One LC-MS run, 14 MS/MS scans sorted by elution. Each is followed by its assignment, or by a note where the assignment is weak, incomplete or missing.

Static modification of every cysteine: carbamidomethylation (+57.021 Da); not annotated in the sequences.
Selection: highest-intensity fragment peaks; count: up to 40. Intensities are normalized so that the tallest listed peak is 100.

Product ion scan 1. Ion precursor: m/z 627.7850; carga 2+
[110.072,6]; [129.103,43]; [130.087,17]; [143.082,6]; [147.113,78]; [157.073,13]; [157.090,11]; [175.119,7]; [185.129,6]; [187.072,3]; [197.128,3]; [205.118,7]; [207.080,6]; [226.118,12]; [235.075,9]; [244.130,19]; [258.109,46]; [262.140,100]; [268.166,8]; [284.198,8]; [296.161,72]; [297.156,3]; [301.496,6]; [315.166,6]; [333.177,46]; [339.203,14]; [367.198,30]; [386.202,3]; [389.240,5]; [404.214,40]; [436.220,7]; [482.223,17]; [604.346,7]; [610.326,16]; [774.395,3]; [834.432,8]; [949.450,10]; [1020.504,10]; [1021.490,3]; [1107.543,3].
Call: M[Oxidation]SADTETQLSR 0.90
Assigned peaks:
[110.072,6] ?; [129.103,43] ?; [130.087,17] ?; [143.082,6] ?; [147.113,78] ?; [157.073,13] ?; [157.090,11] ?; [175.119,7] y1; [185.129,6] ?; [187.072,3] ?; [197.128,3] ?; [205.118,7] ?; [207.080,6] a2; [226.118,12] ?; [235.075,9] b2; [244.130,19] ?; [258.109,46] ?; [262.140,100] ?; [268.166,8] ?; [284.198,8] ?; [296.161,72] ?; [297.156,3] ?; [301.496,6] ?; [315.166,6] ?; [333.177,46] ?; [339.203,14] ?; [367.198,30] y6^2; [386.202,3] ?; [389.240,5] ?; [404.214,40] ?; [436.220,7] ?; [482.223,17] ?; [604.346,7] y5; [610.326,16] ?; [774.395,3] ?; [834.432,8] y7; [949.450,10] y8; [1020.504,10] y9; [1021.490,3] ?; [1107.543,3] y10.

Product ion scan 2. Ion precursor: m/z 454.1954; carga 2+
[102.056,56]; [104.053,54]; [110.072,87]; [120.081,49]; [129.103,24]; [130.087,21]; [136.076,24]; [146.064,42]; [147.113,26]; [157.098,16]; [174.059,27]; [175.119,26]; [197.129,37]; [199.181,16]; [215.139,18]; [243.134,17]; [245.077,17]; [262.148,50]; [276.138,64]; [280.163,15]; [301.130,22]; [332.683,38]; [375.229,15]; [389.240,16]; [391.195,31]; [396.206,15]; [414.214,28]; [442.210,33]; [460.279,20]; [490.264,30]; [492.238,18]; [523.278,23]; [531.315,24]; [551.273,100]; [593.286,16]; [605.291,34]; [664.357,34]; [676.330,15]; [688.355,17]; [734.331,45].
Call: not identified

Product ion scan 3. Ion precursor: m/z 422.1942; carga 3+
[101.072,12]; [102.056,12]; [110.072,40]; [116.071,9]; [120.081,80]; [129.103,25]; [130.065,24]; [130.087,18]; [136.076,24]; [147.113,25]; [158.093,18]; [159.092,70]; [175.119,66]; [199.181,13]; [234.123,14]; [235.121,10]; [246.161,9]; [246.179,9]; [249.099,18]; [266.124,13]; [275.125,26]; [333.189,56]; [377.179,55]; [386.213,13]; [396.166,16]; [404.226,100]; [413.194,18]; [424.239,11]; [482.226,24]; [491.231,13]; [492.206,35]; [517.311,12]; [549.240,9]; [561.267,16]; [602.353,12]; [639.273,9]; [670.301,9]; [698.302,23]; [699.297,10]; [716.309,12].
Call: QHFVNFDSDR 0.95
Assigned peaks:
[101.072,12] a1; [102.056,12] ?; [110.072,40] H immonium; [116.071,9] ?; [120.081,80] F immonium; [129.103,25] ?; [130.065,24] ?; [130.087,18] ?; [136.076,24] ?; [147.113,25] ?; [158.093,18] y1-NH3; [159.092,70] ?; [175.119,66] y1; [199.181,13] ?; [234.123,14] ?; [235.121,10] ?; [246.161,9] ?; [246.179,9] ?; [249.099,18] b2-NH3; [266.124,13] b2; [275.125,26] ?; [333.189,56] ?; [377.179,55] y3; [386.213,13] ?; [396.166,16] b3-NH3; [404.226,100] ?; [413.194,18] b3; [424.239,11] ?; [482.226,24] ?; [491.231,13] y8-H2O^2; [492.206,35] y4; [517.311,12] ?; [549.240,9] ?; [561.267,16] ?; [602.353,12] ?; [639.273,9] y5; [670.301,9] ?; [698.302,23] ?; [699.297,10] ?; [716.309,12] ?.

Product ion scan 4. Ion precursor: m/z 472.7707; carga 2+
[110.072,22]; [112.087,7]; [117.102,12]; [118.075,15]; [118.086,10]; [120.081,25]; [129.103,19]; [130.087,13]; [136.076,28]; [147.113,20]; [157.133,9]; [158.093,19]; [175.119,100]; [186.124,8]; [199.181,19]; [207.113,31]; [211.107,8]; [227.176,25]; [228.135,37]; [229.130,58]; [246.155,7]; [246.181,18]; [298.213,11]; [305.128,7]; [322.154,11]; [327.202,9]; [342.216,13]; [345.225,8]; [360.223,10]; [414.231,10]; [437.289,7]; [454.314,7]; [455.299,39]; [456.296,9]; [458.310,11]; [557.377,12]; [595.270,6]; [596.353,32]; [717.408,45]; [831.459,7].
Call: VQCVLLGR 0.90
Assigned peaks:
[110.072,22] ?; [112.087,7] R-NH3 immonium; [117.102,12] ?; [118.075,15] ?; [118.086,10] ?; [120.081,25] ?; [129.103,19] ?; [130.087,13] ?; [136.076,28] ?; [147.113,20] ?; [157.133,9] ?; [158.093,19] y1-NH3; [175.119,100] y1; [186.124,8] ?; [199.181,19] ?; [207.113,31] ?; [211.107,8] b2-NH3; [227.176,25] ?; [228.135,37] b2; [229.130,58] ?; [246.155,7] ?; [246.181,18] ?; [298.213,11] ?; [305.128,7] ?; [322.154,11] ?; [327.202,9] ?; [342.216,13] ?; [345.225,8] y3; [360.223,10] ?; [414.231,10] ?; [437.289,7] ?; [454.314,7] ?; [455.299,39] ?; [456.296,9] ?; [458.310,11] y4; [557.377,12] y5; [595.270,6] ?; [596.353,32] ?; [717.408,45] y6; [831.459,7] ?.

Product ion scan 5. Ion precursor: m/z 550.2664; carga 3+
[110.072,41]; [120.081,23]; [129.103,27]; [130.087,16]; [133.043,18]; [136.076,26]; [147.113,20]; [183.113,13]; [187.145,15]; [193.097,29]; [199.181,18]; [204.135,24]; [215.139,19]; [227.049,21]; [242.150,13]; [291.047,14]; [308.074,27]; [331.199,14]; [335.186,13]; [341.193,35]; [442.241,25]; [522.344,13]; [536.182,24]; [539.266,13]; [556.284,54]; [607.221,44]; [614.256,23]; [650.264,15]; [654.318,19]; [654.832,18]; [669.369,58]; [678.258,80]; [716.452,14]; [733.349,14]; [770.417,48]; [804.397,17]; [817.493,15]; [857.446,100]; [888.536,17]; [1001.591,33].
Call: unassigned

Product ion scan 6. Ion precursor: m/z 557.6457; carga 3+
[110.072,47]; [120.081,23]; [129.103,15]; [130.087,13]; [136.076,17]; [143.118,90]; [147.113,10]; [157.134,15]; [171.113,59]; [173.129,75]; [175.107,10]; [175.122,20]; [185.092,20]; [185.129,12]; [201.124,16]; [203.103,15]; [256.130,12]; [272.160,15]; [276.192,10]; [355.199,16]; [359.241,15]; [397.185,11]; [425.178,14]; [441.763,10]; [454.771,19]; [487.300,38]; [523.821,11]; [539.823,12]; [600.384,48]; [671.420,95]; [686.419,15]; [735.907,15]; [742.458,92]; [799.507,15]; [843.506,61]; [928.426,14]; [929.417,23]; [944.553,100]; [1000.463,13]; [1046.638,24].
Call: SITDAHPPGTAILHIK 0.60 or another sequence or form 0.40
Assigned peaks:
[110.072,47] H immonium; [120.081,23] ?; [129.103,15] y1-H2O; [130.087,13] y1-NH3; [136.076,17] ?; [143.118,90] ?; [147.113,10] y1; [157.134,15] ?; [171.113,59] ?; [173.129,75] a2; [175.107,10] ?; [175.122,20] ?; [185.092,20] ?; [185.129,12] ?; [201.124,16] b2; [203.103,15] ?; [256.130,12] ?; [272.160,15] ?; [276.192,10] ?; [355.199,16] ?; [359.241,15] ?; [397.185,11] ?; [425.178,14] ?; [441.763,10] ?; [454.771,19] ?; [487.300,38] ?; [523.821,11] y10^2; [539.823,12] ?; [600.384,48] ?; [671.420,95] ?; [686.419,15] ?; [735.907,15] y14^2; [742.458,92] ?; [799.507,15] ?; [843.506,61] ?; [928.426,14] ?; [929.417,23] ?; [944.553,100] ?; [1000.463,13] ?; [1046.638,24] y10.

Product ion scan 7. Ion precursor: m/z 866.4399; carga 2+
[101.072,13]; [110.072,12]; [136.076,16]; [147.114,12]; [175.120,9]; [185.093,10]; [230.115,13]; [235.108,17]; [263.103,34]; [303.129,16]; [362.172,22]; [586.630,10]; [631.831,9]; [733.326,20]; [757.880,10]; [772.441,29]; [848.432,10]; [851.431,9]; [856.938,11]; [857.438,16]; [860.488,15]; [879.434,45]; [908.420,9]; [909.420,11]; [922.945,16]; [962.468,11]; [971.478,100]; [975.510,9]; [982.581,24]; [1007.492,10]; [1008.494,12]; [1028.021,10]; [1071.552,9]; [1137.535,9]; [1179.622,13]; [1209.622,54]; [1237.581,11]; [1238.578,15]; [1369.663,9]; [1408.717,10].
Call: no confident match

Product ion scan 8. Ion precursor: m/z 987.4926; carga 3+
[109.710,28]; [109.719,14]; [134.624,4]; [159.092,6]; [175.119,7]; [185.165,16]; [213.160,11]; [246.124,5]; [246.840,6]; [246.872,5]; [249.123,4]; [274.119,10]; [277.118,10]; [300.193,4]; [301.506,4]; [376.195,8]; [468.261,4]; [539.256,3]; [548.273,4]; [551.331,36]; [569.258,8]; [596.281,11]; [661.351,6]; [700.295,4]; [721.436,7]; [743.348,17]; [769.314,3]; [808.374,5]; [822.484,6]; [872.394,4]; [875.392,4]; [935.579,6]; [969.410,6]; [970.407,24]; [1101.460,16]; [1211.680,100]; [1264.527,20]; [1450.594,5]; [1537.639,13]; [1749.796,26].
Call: unassigned

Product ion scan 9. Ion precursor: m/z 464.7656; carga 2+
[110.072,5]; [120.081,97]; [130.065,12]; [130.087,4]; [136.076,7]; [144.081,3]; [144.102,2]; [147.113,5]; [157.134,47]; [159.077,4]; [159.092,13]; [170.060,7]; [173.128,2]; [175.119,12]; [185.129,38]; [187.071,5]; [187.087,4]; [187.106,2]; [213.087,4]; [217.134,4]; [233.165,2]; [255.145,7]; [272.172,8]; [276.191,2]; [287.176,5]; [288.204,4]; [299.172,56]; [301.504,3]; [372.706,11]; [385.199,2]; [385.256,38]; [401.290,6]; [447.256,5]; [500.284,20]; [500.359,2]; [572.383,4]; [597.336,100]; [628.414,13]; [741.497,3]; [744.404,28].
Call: ALFPDLPR 0.95
Assigned peaks:
[110.072,5] ?; [120.081,97] F immonium; [130.065,12] ?; [130.087,4] ?; [136.076,7] ?; [144.081,3] ?; [144.102,2] ?; [147.113,5] ?; [157.134,47] a2; [159.077,4] ?; [159.092,13] ?; [170.060,7] ?; [173.128,2] ?; [175.119,12] y1; [185.129,38] b2; [187.071,5] ?; [187.087,4] ?; [187.106,2] ?; [213.087,4] int. PD; [217.134,4] ?; [233.165,2] ?; [255.145,7] y2-NH3; [272.172,8] y2; [276.191,2] ?; [287.176,5] ?; [288.204,4] ?; [299.172,56] y5^2; [301.504,3] ?; [372.706,11] y6^2; [385.199,2] ?; [385.256,38] y3; [401.290,6] ?; [447.256,5] ?; [500.284,20] y4; [500.359,2] ?; [572.383,4] ?; [597.336,100] y5; [628.414,13] ?; [741.497,3] ?; [744.404,28] y6.

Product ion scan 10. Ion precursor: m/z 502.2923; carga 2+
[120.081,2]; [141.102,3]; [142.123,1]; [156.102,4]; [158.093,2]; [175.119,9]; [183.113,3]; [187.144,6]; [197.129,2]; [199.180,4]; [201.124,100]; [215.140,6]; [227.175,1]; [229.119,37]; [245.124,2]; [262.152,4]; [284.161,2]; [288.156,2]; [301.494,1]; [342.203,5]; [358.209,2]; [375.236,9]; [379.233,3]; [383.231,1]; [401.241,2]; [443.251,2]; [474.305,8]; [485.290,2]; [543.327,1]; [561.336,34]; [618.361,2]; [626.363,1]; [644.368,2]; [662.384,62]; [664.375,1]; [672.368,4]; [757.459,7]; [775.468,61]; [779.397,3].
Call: DILTSVISR 0.99
Assigned peaks:
[120.081,2] ?; [141.102,3] ?; [142.123,1] ?; [156.102,4] ?; [158.093,2] y1-NH3; [175.119,9] y1; [183.113,3] ?; [187.144,6] int. LT-CO; [197.129,2] int. LT-H2O; [199.180,4] int. IL-CO; [201.124,100] a2; [215.140,6] int. LT; [227.175,1] int. IL; [229.119,37] b2; [245.124,2] y2-NH3; [262.152,4] y2; [284.161,2] ?; [288.156,2] int. TSV; [301.494,1] ?; [342.203,5] b3; [358.209,2] y3-NH3; [375.236,9] y3; [379.233,3] y7-H2O^2; [383.231,1] ?; [401.241,2] int. LTSV; [443.251,2] b4; [474.305,8] y4; [485.290,2] ?; [543.327,1] y5-H2O; [561.336,34] y5; [618.361,2] ?; [626.363,1] ?; [644.368,2] y6-H2O; [662.384,62] y6; [664.375,1] ?; [672.368,4] ?; [757.459,7] y7-H2O; [775.468,61] y7; [779.397,3] ?.

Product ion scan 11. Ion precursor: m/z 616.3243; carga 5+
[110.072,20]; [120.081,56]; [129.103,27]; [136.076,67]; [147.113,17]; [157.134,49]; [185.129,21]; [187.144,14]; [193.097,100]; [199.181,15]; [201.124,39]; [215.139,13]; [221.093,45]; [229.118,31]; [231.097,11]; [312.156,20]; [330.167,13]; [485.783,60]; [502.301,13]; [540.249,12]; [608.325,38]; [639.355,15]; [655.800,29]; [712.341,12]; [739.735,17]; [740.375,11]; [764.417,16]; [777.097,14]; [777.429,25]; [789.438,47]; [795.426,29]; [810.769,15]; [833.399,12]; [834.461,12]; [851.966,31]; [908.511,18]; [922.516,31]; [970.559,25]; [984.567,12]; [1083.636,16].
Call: not identified

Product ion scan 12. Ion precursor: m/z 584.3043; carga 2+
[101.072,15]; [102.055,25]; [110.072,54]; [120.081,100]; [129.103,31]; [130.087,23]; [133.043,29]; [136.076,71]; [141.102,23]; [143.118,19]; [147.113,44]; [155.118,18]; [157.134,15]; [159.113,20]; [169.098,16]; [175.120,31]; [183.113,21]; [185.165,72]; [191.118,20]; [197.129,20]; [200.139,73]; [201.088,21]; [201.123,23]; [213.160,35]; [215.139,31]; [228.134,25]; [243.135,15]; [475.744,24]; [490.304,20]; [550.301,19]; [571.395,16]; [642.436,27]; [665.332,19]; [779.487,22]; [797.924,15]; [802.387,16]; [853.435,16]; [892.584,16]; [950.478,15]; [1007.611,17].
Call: unknown

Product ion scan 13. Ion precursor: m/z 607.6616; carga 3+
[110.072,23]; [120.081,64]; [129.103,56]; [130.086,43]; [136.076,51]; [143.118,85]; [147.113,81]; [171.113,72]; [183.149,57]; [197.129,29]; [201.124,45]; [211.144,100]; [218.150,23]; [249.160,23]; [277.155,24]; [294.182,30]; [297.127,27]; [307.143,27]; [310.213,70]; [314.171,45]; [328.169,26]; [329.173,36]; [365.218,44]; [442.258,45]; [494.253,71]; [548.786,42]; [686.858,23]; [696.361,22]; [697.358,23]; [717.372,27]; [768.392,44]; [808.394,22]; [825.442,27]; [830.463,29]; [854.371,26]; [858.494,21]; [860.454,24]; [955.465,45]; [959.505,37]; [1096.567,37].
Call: none found

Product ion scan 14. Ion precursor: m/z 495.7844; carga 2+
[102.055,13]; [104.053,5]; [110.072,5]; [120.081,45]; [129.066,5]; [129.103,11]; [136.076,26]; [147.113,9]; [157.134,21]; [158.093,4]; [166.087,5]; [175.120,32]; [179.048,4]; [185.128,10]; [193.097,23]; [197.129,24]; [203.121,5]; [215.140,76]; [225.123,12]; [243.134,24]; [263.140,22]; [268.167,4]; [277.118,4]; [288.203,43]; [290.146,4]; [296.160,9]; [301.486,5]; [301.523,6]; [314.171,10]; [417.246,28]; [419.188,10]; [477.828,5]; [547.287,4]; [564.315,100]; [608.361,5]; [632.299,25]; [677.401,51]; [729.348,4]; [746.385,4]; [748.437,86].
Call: ELALFELR 0.98
Assigned peaks:
[102.055,13] a1; [104.053,5] ?; [110.072,5] ?; [120.081,45] F immonium; [129.066,5] ?; [129.103,11] ?; [136.076,26] ?; [147.113,9] ?; [157.134,21] int. LA-CO; [158.093,4] y1-NH3; [166.087,5] ?; [175.120,32] y1; [179.048,4] ?; [185.128,10] int. LA; [193.097,23] ?; [197.129,24] ?; [203.121,5] ?; [215.140,76] a2; [225.123,12] b2-H2O; [243.134,24] b2; [263.140,22] ?; [268.167,4] ?; [277.118,4] int. FE; [288.203,43] y2; [290.146,4] ?; [296.160,9] b3-H2O; [301.486,5] ?; [301.523,6] ?; [314.171,10] b3; [417.246,28] y3; [419.188,10] ?; [477.828,5] ?; [547.287,4] y4-NH3; [564.315,100] y4; [608.361,5] ?; [632.299,25] ?; [677.401,51] y5; [729.348,4] ?; [746.385,4] ?; [748.437,86] y6.

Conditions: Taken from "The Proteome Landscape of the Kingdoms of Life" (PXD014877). Recorded for this sample: organism: Gallus gallus; fraction: high-pH fraction 7. Peptides were generated by digestion with trypsin. Measured on Q Exactive (HCD).